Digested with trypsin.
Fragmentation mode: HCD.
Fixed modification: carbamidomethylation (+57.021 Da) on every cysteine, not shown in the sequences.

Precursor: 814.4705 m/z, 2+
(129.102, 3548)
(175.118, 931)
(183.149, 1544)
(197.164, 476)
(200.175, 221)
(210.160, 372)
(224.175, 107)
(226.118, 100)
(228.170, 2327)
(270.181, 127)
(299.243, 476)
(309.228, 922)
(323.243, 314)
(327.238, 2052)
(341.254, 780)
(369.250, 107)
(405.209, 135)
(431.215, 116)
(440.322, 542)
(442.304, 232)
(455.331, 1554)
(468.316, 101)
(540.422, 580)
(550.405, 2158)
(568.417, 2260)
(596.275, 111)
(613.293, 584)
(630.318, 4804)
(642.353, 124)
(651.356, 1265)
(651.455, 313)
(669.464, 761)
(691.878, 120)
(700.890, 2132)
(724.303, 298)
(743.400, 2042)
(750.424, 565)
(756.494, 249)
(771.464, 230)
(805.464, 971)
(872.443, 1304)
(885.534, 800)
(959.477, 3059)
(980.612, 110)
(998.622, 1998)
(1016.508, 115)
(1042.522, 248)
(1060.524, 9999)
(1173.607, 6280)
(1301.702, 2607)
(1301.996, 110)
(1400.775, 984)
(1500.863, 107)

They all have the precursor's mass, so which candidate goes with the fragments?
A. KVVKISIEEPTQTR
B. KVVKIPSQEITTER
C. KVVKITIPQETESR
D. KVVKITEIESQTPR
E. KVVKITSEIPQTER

E (KVVKITSEIPQTER). Per candidate, the matched b and y ions number 12 for A, 13 for B, 14 for C, 14 for D and 21 for E.

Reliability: high
Matched peaks: 175.118 [y1 +R], 405.209 [y3 +TE], 630.318 [y5 +PQ], 743.400 [y6 +I], 872.443 [y7 +E], 959.477 [y8 +S], 1060.524 [y9 +T], 1173.607 [y10 +I], 1301.702 [y11 +K], 651.356 [y11++], 1400.775 [y12 +V], 700.890 [y12++], 750.424 [y13++ +V], 228.170 [b2 +KV], 327.238 [b3 +V], 455.331 [b4 +K], 568.417 [b5 +I], 669.464 [b6 +T], 756.494 [b7 +S], 885.534 [b8 +E], 998.622 [b9 +I], 613.293 [y5-NH3], 1042.522 [y9-H2O], 642.353 [y11-H2O++], 691.878 [y12-H2O++], 210.160 [b2-H2O], 309.228 [b3-H2O], 550.405 [b5-H2O], 651.455 [b6-H2O], 980.612 [b9-H2O], 200.175 [a2], 299.243 [a3], 540.422 [a5], 805.464 [precursor-H2O++], 226.118 [int(PQ)], 341.254 [int(VKI)], 431.215 [int(ITSE)], 440.322 [int(VVKI)], 442.304 [int(VKIT)]